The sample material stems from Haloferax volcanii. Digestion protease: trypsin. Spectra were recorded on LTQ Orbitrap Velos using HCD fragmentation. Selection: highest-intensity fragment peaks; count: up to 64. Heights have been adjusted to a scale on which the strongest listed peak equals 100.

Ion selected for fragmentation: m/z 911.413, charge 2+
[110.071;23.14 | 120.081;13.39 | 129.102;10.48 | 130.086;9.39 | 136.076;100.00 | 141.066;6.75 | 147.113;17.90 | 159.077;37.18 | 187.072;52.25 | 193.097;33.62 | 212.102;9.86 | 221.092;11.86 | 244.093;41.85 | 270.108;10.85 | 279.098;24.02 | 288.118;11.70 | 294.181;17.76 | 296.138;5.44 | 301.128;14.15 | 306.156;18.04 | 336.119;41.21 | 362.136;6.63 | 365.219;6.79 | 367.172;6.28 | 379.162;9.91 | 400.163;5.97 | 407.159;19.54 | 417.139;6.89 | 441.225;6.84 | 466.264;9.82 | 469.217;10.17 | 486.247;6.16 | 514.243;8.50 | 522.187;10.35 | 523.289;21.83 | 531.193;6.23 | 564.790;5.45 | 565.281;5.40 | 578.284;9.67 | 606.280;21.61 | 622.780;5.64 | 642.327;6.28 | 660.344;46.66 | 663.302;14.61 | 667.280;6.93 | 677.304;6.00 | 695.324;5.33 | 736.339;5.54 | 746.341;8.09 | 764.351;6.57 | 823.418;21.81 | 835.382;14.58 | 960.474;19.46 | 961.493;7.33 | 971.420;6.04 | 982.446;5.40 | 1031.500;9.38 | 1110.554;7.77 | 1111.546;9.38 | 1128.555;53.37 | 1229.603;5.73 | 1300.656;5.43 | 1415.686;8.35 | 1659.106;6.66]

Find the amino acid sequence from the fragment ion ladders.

Taking the precursor at m/z 911.413 with its charge of 2+, we get a neutral mass of 1820.811 Da.

The y series is read from the C-terminus and starts from water plus a proton (19.018):
y1 147.113: +128.095 = K
y2 294.181: +147.068 = F
y3 365.219: +71.038 = A
y4 466.264: +101.045 = T
y5 523.289: +57.025 = G
y6 660.344: +137.055 = H
y7 823.418: +163.074 = Y
y8 960.474: +137.056 = H
y9 1031.500: +71.026 = A
y10 1128.555: +97.055 = P
y11 1229.603: +101.048 = T
y12 1300.656: +71.053 = A
y13 1415.686: +115.030 = D
How far from the last y ion to MH+? 406.13 = an unresolved gap

Start at 1.007 (a proton) and follow the b series from the N-terminus:
b ion 187.072: +186.065 = a mass that would fit W, or A + D, or E + G
b ion 244.093: +57.021 = G
b ion 407.159: +163.066 = Y
b ion 522.187: +115.028 = D

Reading, N- to C-terminus: [186.065]GYDATPAHYHGTAFK (unresolved stretches are given as masses).

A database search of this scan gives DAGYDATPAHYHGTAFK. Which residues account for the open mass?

The gap of 186.065 is DA, calculated 186.064.
Total: 1820.812 Da calculated, 1820.811 Da from the precursor.

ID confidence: confident
Fragment ions:
147.113 y1
294.181 y2
365.219 y3
466.264 y4
523.289 y5
660.344 y6
823.418 y7
960.474 y8
1031.500 y9
1128.555 y10
564.790 y10^2
1229.603 y11
1300.656 y12
1415.686 y13
187.072 b2
244.093 b3
407.159 b4
522.187 b5
129.102 y1-H2O
130.086 y1-NH3
642.327 y6-H2O
1110.554 y10-H2O
1111.546 y10-NH3
159.077 a2
379.162 a4
193.097 GY-CO internal
221.092 GY internal
270.108 DAT-H2O internal
279.098 YD internal
288.118 DAT internal
296.138 HGT internal
301.128 HY internal
306.156 PAH internal
336.119 GYD internal
367.172 HGTA internal
469.217 PAHY internal
606.280 PAHYH internal
663.302 PAHYHG internal
110.071 immonium H
120.081 immonium F
136.076 immonium Y